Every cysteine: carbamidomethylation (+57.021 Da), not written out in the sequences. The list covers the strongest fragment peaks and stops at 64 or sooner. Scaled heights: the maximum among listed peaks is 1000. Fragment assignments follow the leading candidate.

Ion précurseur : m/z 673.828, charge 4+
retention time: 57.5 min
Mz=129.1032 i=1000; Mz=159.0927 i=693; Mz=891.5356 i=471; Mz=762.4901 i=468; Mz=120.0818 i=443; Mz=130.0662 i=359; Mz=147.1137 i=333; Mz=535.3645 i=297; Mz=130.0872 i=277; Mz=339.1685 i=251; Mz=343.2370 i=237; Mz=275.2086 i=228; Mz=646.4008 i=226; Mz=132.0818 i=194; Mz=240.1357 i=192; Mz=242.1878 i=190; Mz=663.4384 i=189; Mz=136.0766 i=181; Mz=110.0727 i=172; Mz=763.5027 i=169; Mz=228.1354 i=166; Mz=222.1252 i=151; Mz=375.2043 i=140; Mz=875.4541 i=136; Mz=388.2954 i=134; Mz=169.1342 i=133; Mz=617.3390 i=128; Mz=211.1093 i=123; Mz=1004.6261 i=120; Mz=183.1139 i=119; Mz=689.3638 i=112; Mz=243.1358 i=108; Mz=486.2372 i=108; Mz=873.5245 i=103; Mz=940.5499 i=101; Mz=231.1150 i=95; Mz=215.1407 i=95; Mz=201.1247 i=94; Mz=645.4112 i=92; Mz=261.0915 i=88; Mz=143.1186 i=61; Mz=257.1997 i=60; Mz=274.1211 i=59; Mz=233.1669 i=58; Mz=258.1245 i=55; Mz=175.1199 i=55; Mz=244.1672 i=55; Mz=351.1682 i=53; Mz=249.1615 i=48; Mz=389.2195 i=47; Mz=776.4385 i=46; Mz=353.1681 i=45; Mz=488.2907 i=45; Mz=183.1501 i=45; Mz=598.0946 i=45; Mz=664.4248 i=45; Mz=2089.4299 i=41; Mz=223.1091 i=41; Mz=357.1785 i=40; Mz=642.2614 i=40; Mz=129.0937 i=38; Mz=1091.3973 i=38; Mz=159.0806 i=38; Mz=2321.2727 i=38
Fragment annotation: {"Imm-H": 110.0727, "Imm-F": 120.0818, "y1-H2O": 129.1032, "y1-NH3": 130.0872, "y1": 147.1137, "Imm-W": 159.0927, "int IE-CO": 215.1407, "int VQ": 228.1354, "b2-NH3": 240.1357, "int LK": 242.1878, "int IE": 243.1358, "y2-H2O": 257.1997, "int ME": 261.0915, "int SW": 274.1211, "y2": 275.2086, "int EVQ-H2O": 339.1685, "int EVQ": 357.1785, "int VQF": 375.2043, "y3": 388.2954, "int QFL": 389.2195, "int VQFL": 488.2907, "y4": 535.3645, "y5-NH3": 646.4008, "y6": 762.4901, "y7-H2O": 873.5245, "y7": 891.5356, "y8": 1004.6261}
Hits:
  QKMEEMQQHNMSWIEVQFLKK - fairly confident
Modified residues: none | Elemental formula: C118H186N32O34S3 | Measured neutral mass: 2691.283 Da

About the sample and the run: The sample under study is from Homo sapiens. Digestion was done with trypsin. These are HCD spectra.